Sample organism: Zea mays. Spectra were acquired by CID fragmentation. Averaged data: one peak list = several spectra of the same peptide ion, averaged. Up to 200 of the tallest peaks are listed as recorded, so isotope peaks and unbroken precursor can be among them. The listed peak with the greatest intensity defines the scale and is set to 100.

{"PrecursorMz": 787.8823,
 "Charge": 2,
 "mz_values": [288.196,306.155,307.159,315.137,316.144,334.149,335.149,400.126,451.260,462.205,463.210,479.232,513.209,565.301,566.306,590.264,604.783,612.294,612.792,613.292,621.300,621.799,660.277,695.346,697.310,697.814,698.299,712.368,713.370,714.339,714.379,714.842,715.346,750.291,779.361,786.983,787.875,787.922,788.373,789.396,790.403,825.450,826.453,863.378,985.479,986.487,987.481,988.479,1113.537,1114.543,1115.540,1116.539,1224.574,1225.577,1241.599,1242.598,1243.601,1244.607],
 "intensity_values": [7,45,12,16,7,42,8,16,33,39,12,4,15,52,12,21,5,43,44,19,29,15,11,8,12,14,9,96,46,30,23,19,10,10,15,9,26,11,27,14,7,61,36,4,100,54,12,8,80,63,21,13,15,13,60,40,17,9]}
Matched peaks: 288.196 y2, 306.155 a2, 307.159 a2 13C, 315.137 WQ internal, 316.144 b2-H2O, 334.149 b2, 335.149 b2 13C, 451.260 y3, 462.205 b3, 463.210 b3 13C, 565.301 y4, 566.306 y4 13C, 590.264 b4, 612.792 y9-NH3++, 613.292 y9-NH3++ 13C, 621.300 y9++, 621.799 y9++ 13C, 695.346 y5-NH3, 712.368 y5, 713.370 y5 13C, 714.339 y10++, 714.379 y5 13C2, 714.842 y10++ 13C, 715.346 y10++ 13C2, 750.291 b5, 779.361 precursor-NH3++, 787.875 precursor++, 788.373 precursor++ 13C, 825.450 y6, 826.453 y6 13C, 863.378 b6, 985.479 y7, 986.487 y7 13C, 987.481 y7 13C2, 988.479 y7 13C3, 1113.537 y8, 1114.543 y8 13C, 1115.540 y8 13C2, 1116.539 y8 13C3, 1224.574 y9-NH3, 1225.577 y9-NH3 13C, 1241.599 y9, 1242.598 y9 13C, 1243.601 y9 13C2, 1244.607 y9 13C3
Suggested sequence: FWQQC[Carbamidomethyl]IFNYLR
Confidence: secure, 99%
Chemical formula: C75H103N19O17S; Theoretical neutral mass: 1573.7500 Da; Explained intensity: 89%; Backbone bonds with an ion: 9 of 10